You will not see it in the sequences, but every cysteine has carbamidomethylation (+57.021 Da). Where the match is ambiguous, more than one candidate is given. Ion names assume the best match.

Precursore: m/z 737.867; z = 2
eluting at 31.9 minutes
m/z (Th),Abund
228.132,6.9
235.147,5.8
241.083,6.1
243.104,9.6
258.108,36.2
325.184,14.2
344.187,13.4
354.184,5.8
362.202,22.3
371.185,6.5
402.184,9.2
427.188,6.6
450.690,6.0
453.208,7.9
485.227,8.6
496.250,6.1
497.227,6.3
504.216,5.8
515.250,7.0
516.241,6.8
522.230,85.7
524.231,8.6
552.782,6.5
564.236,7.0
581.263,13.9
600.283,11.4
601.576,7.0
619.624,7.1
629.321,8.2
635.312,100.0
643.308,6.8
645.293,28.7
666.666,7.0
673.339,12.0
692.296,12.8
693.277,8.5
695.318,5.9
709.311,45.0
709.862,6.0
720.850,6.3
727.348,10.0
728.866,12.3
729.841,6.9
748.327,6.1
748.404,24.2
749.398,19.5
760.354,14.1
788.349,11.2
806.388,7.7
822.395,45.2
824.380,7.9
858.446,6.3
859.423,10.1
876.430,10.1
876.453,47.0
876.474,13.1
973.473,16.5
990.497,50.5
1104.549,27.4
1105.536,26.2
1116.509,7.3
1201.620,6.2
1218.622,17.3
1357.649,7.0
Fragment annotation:
362.20  y3+ +QSK
522.23  y4+ +C
635.31  y5+ +L
748.40  y6+ +I
876.45  y7+ +Q
990.50  y8+ +N
1104.55  y9+ +N
552.78  y9++
673.34  y11++ +QL
258.11  b2+ +EQ
371.19  b3+ +L
485.23  b4+ +N
727.35  b6+ +NQ
344.19  y3-H2O+
504.22  y4-H2O+
858.45  y7-H2O+
859.42  y7-NH3+
973.47  y8-NH3+
241.08  b2-NH3+
581.26  b5-H2O+
709.31  b6-H2O+
822.40  b7-H2O+
728.87  prec-H2O++
228.13  internal LN
Hits:
1. EQLNNQILCQSK | secure
Formula: C60H103N19O22S | Calculated mass: 1473.7246 Da | Explained intensity: 62% | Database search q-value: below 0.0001 | Protein: Unconventional myosin-Vb (MYO5B, A0A3Q1MKF2) | Species: Bos taurus

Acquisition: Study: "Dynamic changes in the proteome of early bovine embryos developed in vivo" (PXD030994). Origin (species): Bos taurus. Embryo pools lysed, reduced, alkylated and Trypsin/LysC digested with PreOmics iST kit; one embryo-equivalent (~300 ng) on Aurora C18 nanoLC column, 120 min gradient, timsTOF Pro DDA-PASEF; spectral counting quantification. Sample conditions: strain: Holstein (donor dams); material: pooled embryos; setting: developed in vivo; time: 8-12 cell stage. For digestion, trypsin was used. MS used: timsTOF Pro.